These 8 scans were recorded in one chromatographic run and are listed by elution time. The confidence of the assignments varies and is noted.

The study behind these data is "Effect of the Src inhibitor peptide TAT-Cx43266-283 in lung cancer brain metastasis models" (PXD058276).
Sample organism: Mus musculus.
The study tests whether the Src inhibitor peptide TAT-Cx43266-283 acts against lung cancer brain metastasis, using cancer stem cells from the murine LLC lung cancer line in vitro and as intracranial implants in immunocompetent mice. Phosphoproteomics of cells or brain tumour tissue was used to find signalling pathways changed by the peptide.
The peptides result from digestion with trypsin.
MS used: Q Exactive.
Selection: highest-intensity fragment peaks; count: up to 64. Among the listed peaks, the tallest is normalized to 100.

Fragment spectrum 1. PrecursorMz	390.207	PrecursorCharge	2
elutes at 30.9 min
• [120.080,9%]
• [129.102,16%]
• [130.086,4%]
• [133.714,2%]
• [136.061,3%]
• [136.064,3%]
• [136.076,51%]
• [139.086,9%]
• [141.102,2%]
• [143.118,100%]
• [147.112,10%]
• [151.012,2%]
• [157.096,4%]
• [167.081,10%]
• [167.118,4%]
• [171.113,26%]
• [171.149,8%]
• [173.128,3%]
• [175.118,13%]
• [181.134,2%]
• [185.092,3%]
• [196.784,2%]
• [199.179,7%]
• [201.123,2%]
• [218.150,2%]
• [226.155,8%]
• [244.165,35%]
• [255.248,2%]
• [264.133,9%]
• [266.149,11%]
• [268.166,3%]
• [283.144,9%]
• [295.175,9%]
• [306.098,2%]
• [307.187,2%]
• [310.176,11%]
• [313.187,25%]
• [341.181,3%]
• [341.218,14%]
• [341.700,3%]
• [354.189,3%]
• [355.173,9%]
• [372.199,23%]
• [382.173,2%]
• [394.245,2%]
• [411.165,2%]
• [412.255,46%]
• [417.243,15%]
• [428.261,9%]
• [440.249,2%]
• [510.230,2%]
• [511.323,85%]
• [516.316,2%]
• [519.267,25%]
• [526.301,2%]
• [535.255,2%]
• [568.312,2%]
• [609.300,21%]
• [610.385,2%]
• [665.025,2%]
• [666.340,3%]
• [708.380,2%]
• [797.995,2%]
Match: AVVVS[Phospho]PK - 0.85 or GLVVS[Phospho]PK - 0.15
Peaks accounted for under the best match:
• [120.080,9%] "?"
• [129.102,16%] "y1-H2O+"
• [130.086,4%] "y1-NH3+"
• [133.714,2%] "?"
• [136.061,3%] "?"
• [136.064,3%] "?"
• [136.076,51%] "?"
• [139.086,9%] "?"
• [141.102,2%] "?"
• [143.118,100%] "a2+"
• [147.112,10%] "y1+"
• [151.012,2%] "?"
• [157.096,4%] "?"
• [167.081,10%] "?"
• [167.118,4%] "?"
• [171.113,26%] "b2+"
• [171.149,8%] "?"
• [173.128,3%] "?"
• [175.118,13%] "?"
• [181.134,2%] "?"
• [185.092,3%] "?"
• [196.784,2%] "?"
• [199.179,7%] "?"
• [201.123,2%] "?"
• [218.150,2%] "?"
• [226.155,8%] "y2-H2O+"
• [244.165,35%] "y2+"
• [255.248,2%] "?"
• [264.133,9%] "?"
• [266.149,11%] "?"
• [268.166,3%] "?"
• [283.144,9%] "?"
• [295.175,9%] "?"
• [306.098,2%] "?"
• [307.187,2%] "?"
• [310.176,11%] "?"
• [313.187,25%] "y3-H3PO4+"
• [341.181,3%] "?"
• [341.218,14%] "prec-H3PO4++"
• [341.700,3%] "?"
• [354.189,3%] "?"
• [355.173,9%] "?"
• [372.199,23%] "?"
• [382.173,2%] "?"
• [394.245,2%] "?"
• [411.165,2%] "y3+"
• [412.255,46%] "y4-H3PO4+"
• [417.243,15%] "?"
• [428.261,9%] "?"
• [440.249,2%] "?"
• [510.230,2%] "y4+"
• [511.323,85%] "y5-H3PO4+"
• [516.316,2%] "?"
• [519.267,25%] "?"
• [526.301,2%] "?"
• [535.255,2%] "?"
• [568.312,2%] "?"
• [609.300,21%] "y5+"
• [610.385,2%] "y6-H3PO4+"
• [665.025,2%] "?"
• [666.340,3%] "?"
• [708.380,2%] "y6+"
• [797.995,2%] "?"

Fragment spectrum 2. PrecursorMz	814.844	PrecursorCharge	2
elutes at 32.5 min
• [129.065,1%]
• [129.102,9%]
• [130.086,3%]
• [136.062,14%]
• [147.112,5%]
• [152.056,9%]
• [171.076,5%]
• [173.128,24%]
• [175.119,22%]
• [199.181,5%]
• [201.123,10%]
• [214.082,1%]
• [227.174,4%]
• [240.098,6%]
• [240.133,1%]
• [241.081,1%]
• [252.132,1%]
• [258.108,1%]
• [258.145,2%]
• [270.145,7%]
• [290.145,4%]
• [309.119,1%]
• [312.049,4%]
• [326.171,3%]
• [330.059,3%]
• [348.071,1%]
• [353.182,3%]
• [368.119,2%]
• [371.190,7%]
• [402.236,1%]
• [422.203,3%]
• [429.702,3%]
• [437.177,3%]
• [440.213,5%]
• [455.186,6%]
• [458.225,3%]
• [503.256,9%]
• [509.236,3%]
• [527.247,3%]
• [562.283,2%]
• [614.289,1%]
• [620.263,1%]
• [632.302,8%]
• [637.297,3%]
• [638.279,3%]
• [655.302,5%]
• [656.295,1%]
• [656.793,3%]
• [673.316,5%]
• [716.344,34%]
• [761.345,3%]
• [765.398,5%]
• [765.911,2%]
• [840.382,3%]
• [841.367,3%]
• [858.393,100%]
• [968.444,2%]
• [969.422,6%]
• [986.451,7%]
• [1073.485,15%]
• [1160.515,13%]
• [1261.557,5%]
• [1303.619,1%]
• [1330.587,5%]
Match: TVS[Phospho]TSSQPEENVDR - 0.98
Peaks accounted for:
• [129.065,1%] "?"
• [129.102,9%] "?"
• [130.086,3%] "?"
• [136.062,14%] "?"
• [147.112,5%] "?"
• [152.056,9%] "?"
• [171.076,5%] "?"
• [173.128,24%] "a2+"
• [175.119,22%] "y1+"
• [199.181,5%] "?"
• [201.123,10%] "b2+"
• [214.082,1%] "?"
• [227.174,4%] "?"
• [240.098,6%] "?"
• [240.133,1%] "?"
• [241.081,1%] "?"
• [252.132,1%] "?"
• [258.108,1%] "?"
• [258.145,2%] "?"
• [270.145,7%] "b3-H3PO4+"
• [290.145,4%] "y2+"
• [309.119,1%] "?"
• [312.049,4%] "?"
• [326.171,3%] "?"
• [330.059,3%] "?"
• [348.071,1%] "?"
• [353.182,3%] "?"
• [368.119,2%] "b3+"
• [371.190,7%] "b4-H3PO4+"
• [402.236,1%] "?"
• [422.203,3%] "?"
• [429.702,3%] "y7++"
• [437.177,3%] "?"
• [440.213,5%] "?"
• [455.186,6%] "?"
• [458.225,3%] "b5-H3PO4+"
• [503.256,9%] "y4+"
• [509.236,3%] "?"
• [527.247,3%] "?"
• [562.283,2%] "?"
• [614.289,1%] "y5-H2O+"
• [620.263,1%] "?"
• [632.302,8%] "y5+"
• [637.297,3%] "?"
• [638.279,3%] "?"
• [655.302,5%] "?"
• [656.295,1%] "?"
• [656.793,3%] "?"
• [673.316,5%] "b7-H3PO4+"
• [716.344,34%] "?"
• [761.345,3%] "y6+"
• [765.398,5%] "?"
• [765.911,2%] "?"
• [840.382,3%] "y7-H2O+"
• [841.367,3%] "y7-NH3+"
• [858.393,100%] "y7+"
• [968.444,2%] "y8-H2O+"
• [969.422,6%] "y8-NH3+"
• [986.451,7%] "y8+"
• [1073.485,15%] "y9+"
• [1160.515,13%] "y10+"
• [1261.557,5%] "y11+"
• [1303.619,1%] "?"
• [1330.587,5%] "y12-H3PO4+"

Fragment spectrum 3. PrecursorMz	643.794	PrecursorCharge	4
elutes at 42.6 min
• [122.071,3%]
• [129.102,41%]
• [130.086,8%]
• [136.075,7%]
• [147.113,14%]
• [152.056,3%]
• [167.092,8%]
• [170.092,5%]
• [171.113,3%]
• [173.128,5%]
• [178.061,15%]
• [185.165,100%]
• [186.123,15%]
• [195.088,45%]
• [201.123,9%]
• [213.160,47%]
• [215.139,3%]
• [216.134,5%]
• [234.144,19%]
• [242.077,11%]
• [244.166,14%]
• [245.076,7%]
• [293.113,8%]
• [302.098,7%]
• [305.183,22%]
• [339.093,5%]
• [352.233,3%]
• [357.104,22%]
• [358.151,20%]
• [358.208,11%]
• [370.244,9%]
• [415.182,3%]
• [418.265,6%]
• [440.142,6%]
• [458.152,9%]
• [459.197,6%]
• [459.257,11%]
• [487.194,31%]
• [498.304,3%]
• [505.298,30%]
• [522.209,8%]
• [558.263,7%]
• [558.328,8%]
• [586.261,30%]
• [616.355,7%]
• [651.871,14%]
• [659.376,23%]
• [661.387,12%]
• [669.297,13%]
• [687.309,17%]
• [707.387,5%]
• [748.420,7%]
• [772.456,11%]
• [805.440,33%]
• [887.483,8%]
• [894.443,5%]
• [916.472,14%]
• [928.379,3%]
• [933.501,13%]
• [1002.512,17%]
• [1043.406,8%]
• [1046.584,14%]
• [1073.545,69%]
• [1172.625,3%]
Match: GHYEVTGS[Phospho]DDEAGKLQGSGVSLASK - 0.99
Peaks accounted for:
• [122.071,3%] "?"
• [129.102,41%] "y1-H2O+"
• [130.086,8%] "y1-NH3+"
• [136.075,7%] "Y immonium"
• [147.113,14%] "y1+"
• [152.056,3%] "?"
• [167.092,8%] "a2+"
• [170.092,5%] "?"
• [171.113,3%] "?"
• [173.128,5%] "?"
• [178.061,15%] "?"
• [185.165,100%] "?"
• [186.123,15%] "internal-GK"
• [195.088,45%] "b2+"
• [201.123,9%] "y4-NH3++"
• [213.160,47%] "?"
• [215.139,3%] "?"
• [216.134,5%] "y2-H2O+"
• [234.144,19%] "y2+"
• [242.077,11%] "?"
• [244.166,14%] "?"
• [245.076,7%] "internal-DE"
• [293.113,8%] "internal-YE"
• [302.098,7%] "?"
• [305.183,22%] "y3+"
• [339.093,5%] "?"
• [352.233,3%] "?"
• [357.104,22%] "?"
• [358.151,20%] "b3+"
• [358.208,11%] "?"
• [370.244,9%] "internal-KLQ"
• [415.182,3%] "?"
• [418.265,6%] "y4+"
• [440.142,6%] "?"
• [458.152,9%] "?"
• [459.197,6%] "a4+"
• [459.257,11%] "?"
• [487.194,31%] "b4+"
• [498.304,3%] "?"
• [505.298,30%] "y5+"
• [522.209,8%] "b10-H3PO4++"
• [558.263,7%] "a5+"
• [558.328,8%] "?"
• [586.261,30%] "b5+"
• [616.355,7%] "y13++"
• [651.871,14%] "y14++"
• [659.376,23%] "?"
• [661.387,12%] "y7+"
• [669.297,13%] "b6-H2O+"
• [687.309,17%] "b6+"
• [707.387,5%] "y15-H2O++"
• [748.420,7%] "y8+"
• [772.456,11%] "?"
• [805.440,33%] "y9+"
• [887.483,8%] "?"
• [894.443,5%] "y19-H3PO4++"
• [916.472,14%] "y10-NH3+"
• [928.379,3%] "b9-H3PO4+"
• [933.501,13%] "y10+"
• [1002.512,17%] "?"
• [1043.406,8%] "b10-H3PO4+"
• [1046.584,14%] "y11+"
• [1073.545,69%] "?"
• [1172.625,3%] "?"

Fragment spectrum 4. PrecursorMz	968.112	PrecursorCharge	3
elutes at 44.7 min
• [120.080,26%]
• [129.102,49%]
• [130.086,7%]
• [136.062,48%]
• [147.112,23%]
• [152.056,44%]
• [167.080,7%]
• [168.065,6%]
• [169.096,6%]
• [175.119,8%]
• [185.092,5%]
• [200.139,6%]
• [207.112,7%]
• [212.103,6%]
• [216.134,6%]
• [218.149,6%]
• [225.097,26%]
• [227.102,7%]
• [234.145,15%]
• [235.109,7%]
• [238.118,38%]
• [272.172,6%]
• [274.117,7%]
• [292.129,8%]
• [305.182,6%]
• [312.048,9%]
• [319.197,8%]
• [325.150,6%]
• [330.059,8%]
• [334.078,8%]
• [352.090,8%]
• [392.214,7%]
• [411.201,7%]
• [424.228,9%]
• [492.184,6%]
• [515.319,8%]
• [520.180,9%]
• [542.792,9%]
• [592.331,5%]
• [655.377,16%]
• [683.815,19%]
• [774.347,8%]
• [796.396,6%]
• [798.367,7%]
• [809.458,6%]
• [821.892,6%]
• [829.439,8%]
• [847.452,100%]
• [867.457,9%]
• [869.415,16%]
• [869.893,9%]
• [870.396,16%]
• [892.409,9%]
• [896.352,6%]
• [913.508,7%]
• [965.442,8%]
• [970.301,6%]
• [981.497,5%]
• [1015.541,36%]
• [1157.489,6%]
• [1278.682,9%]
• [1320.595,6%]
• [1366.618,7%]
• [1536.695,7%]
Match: FSGFSAAKPNNSEQAPSS[Phospho]PAPGTSLSASK - 0.75 or FSGFSAAKPNNSEQAPS[Phospho]SPAPGTSLSASK - 0.10
Peaks accounted for under the best match:
• [120.080,26%] "F immonium"
• [129.102,49%] "y1-H2O+"
• [130.086,7%] "y1-NH3+"
• [136.062,48%] "?"
• [147.112,23%] "y1+"
• [152.056,44%] "?"
• [167.080,7%] "internal-PS-H2O"
• [168.065,6%] "?"
• [169.096,6%] "internal-AP"
• [175.119,8%] "?"
• [185.092,5%] "internal-PS"
• [200.139,6%] "internal-AK"
• [207.112,7%] "a2+"
• [212.103,6%] "internal-PN"
• [216.134,6%] "y2-H2O+"
• [218.149,6%] "?"
• [225.097,26%] "?"
• [227.102,7%] "?"
• [234.145,15%] "y2+"
• [235.109,7%] "b2+"
• [238.118,38%] "?"
• [272.172,6%] "?"
• [274.117,7%] "b3-H2O+"
• [292.129,8%] "b3+"
• [305.182,6%] "y3+"
• [312.048,9%] "?"
• [319.197,8%] "?"
• [325.150,6%] "?"
• [330.059,8%] "?"
• [334.078,8%] "internal-PSS[Phospho]-H2O"
• [352.090,8%] "internal-PSS[Phospho]"
• [392.214,7%] "y4+"
• [411.201,7%] "?"
• [424.228,9%] "y9++"
• [492.184,6%] "?"
• [515.319,8%] "?"
• [520.180,9%] "internal-PSS[Phospho]PA"
• [542.792,9%] "y12-H3PO4++"
• [592.331,5%] "y6+"
• [655.377,16%] "?"
• [683.815,19%] "y14++"
• [774.347,8%] "y16-H2O++"
• [796.396,6%] "b8+"
• [798.367,7%] "?"
• [809.458,6%] "?"
• [821.892,6%] "?"
• [829.439,8%] "y9-H2O+"
• [847.452,100%] "y9+"
• [867.457,9%] "?"
• [869.415,16%] "?"
• [869.893,9%] "?"
• [870.396,16%] "?"
• [892.409,9%] "?"
• [896.352,6%] "?"
• [913.508,7%] "?"
• [965.442,8%] "?"
• [970.301,6%] "?"
• [981.497,5%] "?"
• [1015.541,36%] "y11+"
• [1157.489,6%] "?"
• [1278.682,9%] "?"
• [1320.595,6%] "b13-NH3+"
• [1366.618,7%] "y14+"
• [1536.695,7%] "b15+"

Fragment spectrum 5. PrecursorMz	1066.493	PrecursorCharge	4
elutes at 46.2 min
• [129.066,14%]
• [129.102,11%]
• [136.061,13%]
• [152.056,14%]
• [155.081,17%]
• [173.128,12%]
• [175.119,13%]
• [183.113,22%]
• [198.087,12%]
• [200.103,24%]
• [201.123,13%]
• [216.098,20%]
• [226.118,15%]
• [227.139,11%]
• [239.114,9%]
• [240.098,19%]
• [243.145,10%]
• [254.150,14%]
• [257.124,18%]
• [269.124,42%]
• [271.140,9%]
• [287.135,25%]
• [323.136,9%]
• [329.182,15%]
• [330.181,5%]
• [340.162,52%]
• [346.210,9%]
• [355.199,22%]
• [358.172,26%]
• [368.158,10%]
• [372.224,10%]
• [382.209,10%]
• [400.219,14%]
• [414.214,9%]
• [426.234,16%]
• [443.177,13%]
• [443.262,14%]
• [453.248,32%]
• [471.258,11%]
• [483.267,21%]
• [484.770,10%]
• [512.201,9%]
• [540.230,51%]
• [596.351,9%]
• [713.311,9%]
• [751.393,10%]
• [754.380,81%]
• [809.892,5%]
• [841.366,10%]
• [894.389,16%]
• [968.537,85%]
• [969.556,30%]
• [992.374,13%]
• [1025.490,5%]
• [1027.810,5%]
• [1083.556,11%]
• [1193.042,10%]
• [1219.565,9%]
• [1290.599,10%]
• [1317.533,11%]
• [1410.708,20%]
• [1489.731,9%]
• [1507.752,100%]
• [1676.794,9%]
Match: LSAGAAPSEES[Phospho]PERPVEPTEEQQQQPPTEDPQFLHQAK - 0.75 or LSAGAAPS[Phospho]EESPERPVEPTEEQQQQPPTEDPQFLHQAK - 0.15
Peaks accounted for under the best match:
• [129.066,14%] "internal-AG"
• [129.102,11%] "y1-H2O+"
• [136.061,13%] "?"
• [152.056,14%] "?"
• [155.081,17%] "?"
• [173.128,12%] "a2+"
• [175.119,13%] "?"
• [183.113,22%] "b2-H2O+"
• [198.087,12%] "internal-SAG-H2O"
• [200.103,24%] "internal-QA"
• [201.123,13%] "b2+"
• [216.098,20%] "internal-SAG"
• [226.118,15%] "internal-QP"
• [227.139,11%] "?"
• [239.114,9%] "?"
• [240.098,19%] "?"
• [243.145,10%] "?"
• [254.150,14%] "b3-H2O+"
• [257.124,18%] "internal-QQ"
• [269.124,42%] "?"
• [271.140,9%] "internal-AGAA"
• [287.135,25%] "internal-SAGA"
• [323.136,9%] "?"
• [329.182,15%] "b4+"
• [330.181,5%] "?"
• [340.162,52%] "?"
• [346.210,9%] "y3+"
• [355.199,22%] "?"
• [358.172,26%] "?"
• [368.158,10%] "?"
• [372.224,10%] "a5+"
• [382.209,10%] "b5-H2O+"
• [400.219,14%] "b5+"
• [414.214,9%] "?"
• [426.234,16%] "?"
• [443.177,13%] "internal-PSEE"
• [443.262,14%] "a6+"
• [453.248,32%] "b6-H2O+"
• [471.258,11%] "b6+"
• [483.267,21%] "y4+"
• [484.770,10%] "y8++"
• [512.201,9%] "?"
• [540.230,51%] "internal-PPTED"
• [596.351,9%] "y5+"
• [713.311,9%] "internal-PTEEQQ"
• [751.393,10%] "internal-PQFLHQ"
• [754.380,81%] "y13++"
• [809.892,5%] "y14-NH3++"
• [841.366,10%] "?"
• [894.389,16%] "b17++"
• [968.537,85%] "y8+"
• [969.556,30%] "?"
• [992.374,13%] "?"
• [1025.490,5%] "?"
• [1027.810,5%] "?"
• [1083.556,11%] "y9+"
• [1193.042,10%] "?"
• [1219.565,9%] "?"
• [1290.599,10%] "?"
• [1317.533,11%] "?"
• [1410.708,20%] "y12+"
• [1489.731,9%] "y13-H2O+"
• [1507.752,100%] "y13+"
• [1676.794,9%] "?"

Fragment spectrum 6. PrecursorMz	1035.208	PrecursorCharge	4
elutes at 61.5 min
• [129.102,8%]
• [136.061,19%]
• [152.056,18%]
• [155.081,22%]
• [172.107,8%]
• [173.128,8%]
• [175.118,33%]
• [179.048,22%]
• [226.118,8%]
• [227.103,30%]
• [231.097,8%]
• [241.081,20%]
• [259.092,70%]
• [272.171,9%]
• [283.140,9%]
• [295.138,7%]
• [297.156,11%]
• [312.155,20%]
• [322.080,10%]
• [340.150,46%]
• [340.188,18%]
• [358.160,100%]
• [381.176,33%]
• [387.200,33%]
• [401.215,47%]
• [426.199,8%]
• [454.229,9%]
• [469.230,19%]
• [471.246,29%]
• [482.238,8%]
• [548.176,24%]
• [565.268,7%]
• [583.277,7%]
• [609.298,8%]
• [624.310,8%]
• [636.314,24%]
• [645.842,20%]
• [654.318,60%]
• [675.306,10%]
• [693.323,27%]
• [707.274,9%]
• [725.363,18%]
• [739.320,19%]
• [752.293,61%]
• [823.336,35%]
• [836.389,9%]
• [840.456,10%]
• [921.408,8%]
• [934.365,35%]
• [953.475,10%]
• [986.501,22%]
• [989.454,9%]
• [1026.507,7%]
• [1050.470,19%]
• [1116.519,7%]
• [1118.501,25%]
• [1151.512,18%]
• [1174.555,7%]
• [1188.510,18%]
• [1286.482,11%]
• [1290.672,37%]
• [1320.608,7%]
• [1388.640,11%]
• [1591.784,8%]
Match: EEVIPGS[Phospho]PEPC[Carbamidomethyl]PGQQAPGPEPSQPAQELTVQAPSS[Phospho]PER - 0.55 or EEVIPGSPEPC[Carbamidomethyl]PGQQAPGPEPS[Phospho]QPAQELTVQAPSS[Phospho]PER - 0.20 or EEVIPGS[Phospho]PEPC[Carbamidomethyl]PGQQAPGPEPSQPAQELTVQAPS[Phospho]SPER - 0.10
Peaks accounted for under the best match:
• [129.102,8%] "?"
• [136.061,19%] "?"
• [152.056,18%] "?"
• [155.081,22%] "internal-PG"
• [172.107,8%] "?"
• [173.128,8%] "?"
• [175.118,33%] "y1+"
• [179.048,22%] "?"
• [226.118,8%] "internal-QP"
• [227.103,30%] "internal-PE"
• [231.097,8%] "a2+"
• [241.081,20%] "b2-H2O+"
• [259.092,70%] "b2+"
• [272.171,9%] "?"
• [283.140,9%] "internal-PGQ"
• [295.138,7%] "?"
• [297.156,11%] "internal-QAP"
• [312.155,20%] "?"
• [322.080,10%] "internal-PGS[Phospho]"
• [340.150,46%] "b3-H2O+"
• [340.188,18%] "?"
• [358.160,100%] "b3+"
• [381.176,33%] "internal-PGPE"
• [387.200,33%] "?"
• [401.215,47%] "y3+"
• [426.199,8%] "internal-PAQE"
• [454.229,9%] "?"
• [469.230,19%] "?"
• [471.246,29%] "b4+"
• [482.238,8%] "internal-PGQQA"
• [548.176,24%] "internal-PGS[Phospho]PE"
• [565.268,7%] "?"
• [583.277,7%] "?"
• [609.298,8%] "internal-PSQPAQ"
• [624.310,8%] "?"
• [636.314,24%] "?"
• [645.842,20%] "?"
• [654.318,60%] "y6-H3PO4+"
• [675.306,10%] "?"
• [693.323,27%] "?"
• [707.274,9%] "?"
• [725.363,18%] "y7-H3PO4+"
• [739.320,19%] "?"
• [752.293,61%] "y6+"
• [823.336,35%] "y7+"
• [836.389,9%] "y15-H2O++"
• [840.456,10%] "?"
• [921.408,8%] "?"
• [934.365,35%] "y8-NH3+"
• [953.475,10%] "?"
• [986.501,22%] "?"
• [989.454,9%] "?"
• [1026.507,7%] "?"
• [1050.470,19%] "y9+"
• [1116.519,7%] "?"
• [1118.501,25%] "?"
• [1151.512,18%] "y10+"
• [1174.555,7%] "?"
• [1188.510,18%] "?"
• [1286.482,11%] "?"
• [1290.672,37%] "?"
• [1320.608,7%] "?"
• [1388.640,11%] "?"
• [1591.784,8%] "y15-H3PO4+"

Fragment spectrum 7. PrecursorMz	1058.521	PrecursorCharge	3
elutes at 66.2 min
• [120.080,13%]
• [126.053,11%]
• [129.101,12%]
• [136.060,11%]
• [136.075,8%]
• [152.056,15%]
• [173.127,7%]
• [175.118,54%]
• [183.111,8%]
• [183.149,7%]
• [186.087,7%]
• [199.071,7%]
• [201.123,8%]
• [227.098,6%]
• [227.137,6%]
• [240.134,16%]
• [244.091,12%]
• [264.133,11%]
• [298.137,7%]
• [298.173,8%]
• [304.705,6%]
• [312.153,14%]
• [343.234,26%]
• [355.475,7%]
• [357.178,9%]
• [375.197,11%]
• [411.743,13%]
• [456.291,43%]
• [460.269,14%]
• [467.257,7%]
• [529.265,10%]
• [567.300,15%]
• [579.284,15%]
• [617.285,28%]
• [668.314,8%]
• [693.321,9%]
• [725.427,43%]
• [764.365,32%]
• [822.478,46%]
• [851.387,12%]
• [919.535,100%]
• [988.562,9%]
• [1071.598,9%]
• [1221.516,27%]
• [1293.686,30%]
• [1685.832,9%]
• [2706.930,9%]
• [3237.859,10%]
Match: LSGINEIPRPFS[Phospho]PPVTSNTS[Phospho]PPPTAPLAR - 0.40 or LS[Phospho]GINEIPRPFSPPVTSNTS[Phospho]PPPTAPLAR - 0.30
Peaks accounted for under the best match:
• [120.080,13%] "F immonium"
• [126.053,11%] "?"
• [129.101,12%] "?"
• [136.060,11%] "?"
• [136.075,8%] "?"
• [152.056,15%] "?"
• [173.127,7%] "a2+"
• [175.118,54%] "y1+"
• [183.111,8%] "b2-H2O+"
• [183.149,7%] "?"
• [186.087,7%] "?"
• [199.071,7%] "?"
• [201.123,8%] "b2+"
• [227.098,6%] "?"
• [227.137,6%] "?"
• [240.134,16%] "b3-H2O+"
• [244.091,12%] "internal-NE"
• [264.133,11%] "?"
• [298.137,7%] "?"
• [298.173,8%] "internal-PVT"
• [304.705,6%] "?"
• [312.153,14%] "?"
• [343.234,26%] "?"
• [355.475,7%] "?"
• [357.178,9%] "internal-INE"
• [375.197,11%] "?"
• [411.743,13%] "y8++"
• [456.291,43%] "y4+"
• [460.269,14%] "y9++"
• [467.257,7%] "b5-H2O+"
• [529.265,10%] "?"
• [567.300,15%] "?"
• [579.284,15%] "?"
• [617.285,28%] "?"
• [668.314,8%] "?"
• [693.321,9%] "?"
• [725.427,43%] "y7+"
• [764.365,32%] "?"
• [822.478,46%] "y8+"
• [851.387,12%] "?"
• [919.535,100%] "y9+"
• [988.562,9%] "y10-H3PO4+"
• [1071.598,9%] "?"
• [1221.516,27%] "?"
• [1293.686,30%] "b12-H3PO4+"
• [1685.832,9%] "y16+"
• [2706.930,9%] "?"
• [3237.859,10%] "?"

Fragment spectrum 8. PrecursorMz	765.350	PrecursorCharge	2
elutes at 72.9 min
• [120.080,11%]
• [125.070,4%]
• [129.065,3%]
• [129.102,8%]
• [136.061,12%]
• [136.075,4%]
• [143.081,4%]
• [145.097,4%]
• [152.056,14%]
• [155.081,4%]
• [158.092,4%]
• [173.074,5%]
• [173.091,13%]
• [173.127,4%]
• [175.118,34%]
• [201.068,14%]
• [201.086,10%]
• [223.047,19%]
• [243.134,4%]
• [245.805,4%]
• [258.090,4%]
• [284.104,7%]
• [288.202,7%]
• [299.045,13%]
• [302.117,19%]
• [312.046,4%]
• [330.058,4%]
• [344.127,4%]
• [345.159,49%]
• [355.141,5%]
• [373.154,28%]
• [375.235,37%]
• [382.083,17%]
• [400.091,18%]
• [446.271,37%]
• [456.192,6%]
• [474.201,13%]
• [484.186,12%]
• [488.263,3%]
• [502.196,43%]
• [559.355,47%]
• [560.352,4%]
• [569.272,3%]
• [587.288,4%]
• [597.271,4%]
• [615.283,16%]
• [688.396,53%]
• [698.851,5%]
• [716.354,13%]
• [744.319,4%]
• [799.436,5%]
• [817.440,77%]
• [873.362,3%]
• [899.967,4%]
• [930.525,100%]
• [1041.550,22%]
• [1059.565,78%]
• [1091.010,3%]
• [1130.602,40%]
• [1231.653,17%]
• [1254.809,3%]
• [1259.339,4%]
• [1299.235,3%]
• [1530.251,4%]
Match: S[Phospho]MTAELEELASIR - 0.99
Peaks accounted for:
• [120.080,11%] "?"
• [125.070,4%] "?"
• [129.065,3%] "?"
• [129.102,8%] "?"
• [136.061,12%] "?"
• [136.075,4%] "?"
• [143.081,4%] "?"
• [145.097,4%] "internal-TA-CO"
• [152.056,14%] "?"
• [155.081,4%] "internal-TA-H2O"
• [158.092,4%] "y1-NH3+"
• [173.074,5%] "?"
• [173.091,13%] "internal-TA"
• [173.127,4%] "?"
• [175.118,34%] "y1+"
• [201.068,14%] "b2-H3PO4+"
• [201.086,10%] "internal-AE"
• [223.047,19%] "?"
• [243.134,4%] "internal-EL"
• [245.805,4%] "?"
• [258.090,4%] "?"
• [284.104,7%] "?"
• [288.202,7%] "y2+"
• [299.045,13%] "b2+"
• [302.117,19%] "b3-H3PO4+"
• [312.046,4%] "?"
• [330.058,4%] "?"
• [344.127,4%] "?"
• [345.159,49%] "?"
• [355.141,5%] "?"
• [373.154,28%] "b4-H3PO4+"
• [375.235,37%] "y3+"
• [382.083,17%] "b3-H2O+"
• [400.091,18%] "b3+"
• [446.271,37%] "y4+"
• [456.192,6%] "?"
• [474.201,13%] "?"
• [484.186,12%] "?"
• [488.263,3%] "?"
• [502.196,43%] "b5-H3PO4+"
• [559.355,47%] "y5+"
• [560.352,4%] "?"
• [569.272,3%] "?"
• [587.288,4%] "?"
• [597.271,4%] "?"
• [615.283,16%] "b6-H3PO4+"
• [688.396,53%] "y6+"
• [698.851,5%] "?"
• [716.354,13%] "prec-H3PO4++"
• [744.319,4%] "b7-H3PO4+"
• [799.436,5%] "y7-H2O+"
• [817.440,77%] "y7+"
• [873.362,3%] "b8-H3PO4+"
• [899.967,4%] "?"
• [930.525,100%] "y8+"
• [1041.550,22%] "y9-H2O+"
• [1059.565,78%] "y9+"
• [1091.010,3%] "?"
• [1130.602,40%] "y10+"
• [1231.653,17%] "y11+"
• [1254.809,3%] "?"
• [1259.339,4%] "?"
• [1299.235,3%] "?"
• [1530.251,4%] "?"